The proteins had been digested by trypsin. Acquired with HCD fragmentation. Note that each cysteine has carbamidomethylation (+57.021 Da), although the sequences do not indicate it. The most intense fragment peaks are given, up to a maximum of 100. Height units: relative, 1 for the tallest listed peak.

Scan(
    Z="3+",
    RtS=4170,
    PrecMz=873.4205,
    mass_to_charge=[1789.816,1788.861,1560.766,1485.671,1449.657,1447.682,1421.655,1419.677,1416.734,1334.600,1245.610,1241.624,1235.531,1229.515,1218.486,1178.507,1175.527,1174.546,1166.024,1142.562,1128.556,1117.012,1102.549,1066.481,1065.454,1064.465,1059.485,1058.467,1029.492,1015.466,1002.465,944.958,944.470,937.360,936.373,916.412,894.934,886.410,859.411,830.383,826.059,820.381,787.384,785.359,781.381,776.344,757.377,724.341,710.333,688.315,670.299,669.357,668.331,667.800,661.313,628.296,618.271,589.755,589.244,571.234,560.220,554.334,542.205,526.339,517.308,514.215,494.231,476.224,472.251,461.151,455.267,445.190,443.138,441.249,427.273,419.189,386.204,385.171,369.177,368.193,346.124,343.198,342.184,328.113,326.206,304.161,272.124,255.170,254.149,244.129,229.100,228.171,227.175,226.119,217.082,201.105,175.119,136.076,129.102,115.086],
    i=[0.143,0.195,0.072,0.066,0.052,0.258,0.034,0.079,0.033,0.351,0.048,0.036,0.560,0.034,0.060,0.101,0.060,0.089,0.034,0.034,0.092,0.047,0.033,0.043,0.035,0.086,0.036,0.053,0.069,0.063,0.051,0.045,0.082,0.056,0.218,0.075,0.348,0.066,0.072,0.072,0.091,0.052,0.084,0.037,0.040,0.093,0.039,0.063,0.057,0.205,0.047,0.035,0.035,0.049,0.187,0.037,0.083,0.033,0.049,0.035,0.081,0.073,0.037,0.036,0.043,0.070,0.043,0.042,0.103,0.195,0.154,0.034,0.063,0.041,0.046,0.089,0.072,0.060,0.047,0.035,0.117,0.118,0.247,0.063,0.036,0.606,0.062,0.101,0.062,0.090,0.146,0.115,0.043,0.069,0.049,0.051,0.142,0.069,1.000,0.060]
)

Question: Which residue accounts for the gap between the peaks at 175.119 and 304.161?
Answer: Peak-to-peak difference 129.042; matches glutamate (E), residue mass 129.043.

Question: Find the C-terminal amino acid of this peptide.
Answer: R (arginine).

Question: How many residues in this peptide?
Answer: Number of residues: 22.

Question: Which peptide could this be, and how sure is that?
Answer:
#1 (+43.01)-VKDTEDVPMILVGNKCDLEDER (prob. 0.99)

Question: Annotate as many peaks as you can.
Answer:
* 304.161 = y2
* 1235.531 = y10
* 1334.600 = y11
* 894.934 = y15++
* 1447.682 = y12
* 342.184 = PMI internal
* 936.373 = y7
* 461.151 = DTED internal
* 1788.861 = y15
* 661.313 = y5
* 455.267 = PMIL internal
* 229.100 = PM internal
* 175.119 = y1
* 346.124 = DTE internal
* 1178.507 = y9
* 776.344 = y6
* 826.059 = y21+++
* 244.129 = b4++
* 1174.546 = y20++
* 419.189 = y3
* 1064.465 = y8
* 618.271 = y10++
* 944.470 = y16++
* 554.334 = PMILV internal
* 1560.766 = y13
* 386.204 = b3
* 830.383 = b7
* 328.113 = DTE-H2O internal
* 724.341 = y12++
* 254.149 = b2-NH3
* 115.086 = a1
* 201.105 = PM-CO internal
* 667.800 = y11++
* 217.082 = DT internal
* 369.177 = b3-NH3
* 227.175 = IL internal
* 441.249 = VPMI internal
* 368.193 = b3-H2O
* 1166.024 = y20-NH3++
* 445.190 = TEDV internal
* 589.755 = y9++